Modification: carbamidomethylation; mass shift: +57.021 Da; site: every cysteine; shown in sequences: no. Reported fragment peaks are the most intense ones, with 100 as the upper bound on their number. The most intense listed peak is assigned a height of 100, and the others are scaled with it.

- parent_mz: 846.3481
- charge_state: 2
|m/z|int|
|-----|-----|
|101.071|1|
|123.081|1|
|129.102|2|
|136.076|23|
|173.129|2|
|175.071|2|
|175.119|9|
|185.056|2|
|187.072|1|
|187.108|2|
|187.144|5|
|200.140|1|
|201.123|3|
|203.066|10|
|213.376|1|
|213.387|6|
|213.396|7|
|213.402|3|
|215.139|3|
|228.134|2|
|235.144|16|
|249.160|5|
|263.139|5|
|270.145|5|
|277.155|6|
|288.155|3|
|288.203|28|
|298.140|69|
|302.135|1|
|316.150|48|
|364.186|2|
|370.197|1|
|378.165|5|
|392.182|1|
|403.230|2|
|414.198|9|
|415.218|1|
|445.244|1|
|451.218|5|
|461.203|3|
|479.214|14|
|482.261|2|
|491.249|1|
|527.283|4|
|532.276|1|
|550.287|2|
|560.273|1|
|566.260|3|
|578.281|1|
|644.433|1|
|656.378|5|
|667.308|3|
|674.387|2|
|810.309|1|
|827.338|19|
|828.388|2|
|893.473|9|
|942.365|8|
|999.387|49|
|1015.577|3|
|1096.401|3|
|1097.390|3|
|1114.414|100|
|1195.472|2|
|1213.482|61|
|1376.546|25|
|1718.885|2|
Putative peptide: DSLYVDGDCTM(diox)DIR
Confidence: 0.90
Lower-ranked matches: n/a
Mods: dioxidation on M11 | Chemical formula: C67H106N18O29S2 | Theoretical neutral mass: 1690.6815 Da | Bonds covered: 12 of 13 | Protein match: Profilin-2 (PFN2, P35080) | Protein's organism: Homo sapiens
Peak identities:
ion	m/z
y1	175.119
y2	288.203
y3	403.230
y4	566.260
y5	667.308
y6	827.338
y7	942.365
y8	999.387
y9	1114.414
y10	1213.482
y11	1376.546
b2	203.066
b3	316.150
b4	479.214
b5	578.281
y6-NH3	810.309
y9-H2O	1096.401
y9-NH3	1097.390
y10-H2O	1195.472
b2-H2O	185.056
b3-H2O	298.140
b4-H2O	461.203
b5-H2O	560.273
a2	175.071
a3	288.155
a4	451.218
a5	550.287
int SL-CO	173.129
int SL	201.123
int YV-CO	235.144
int LY-CO	249.160
int YV	263.139
int LY	277.155
int SLY	364.186
int YVD	378.165
int LYVD	491.249
imm. Y	136.076

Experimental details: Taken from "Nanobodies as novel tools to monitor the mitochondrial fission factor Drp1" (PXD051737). This one is from Homo sapiens. Experimental condition: strain: U2OS; material: cell lysate pull-down (bound fraction); extract: nanotrap immunoprecipitation. The proteins were cleaved with trypsin. The mass spectrometer was Q Exactive HF. These are deconvoluted peaks, so an ion of higher charge, the precursor included, can appear at its 1+ m/z.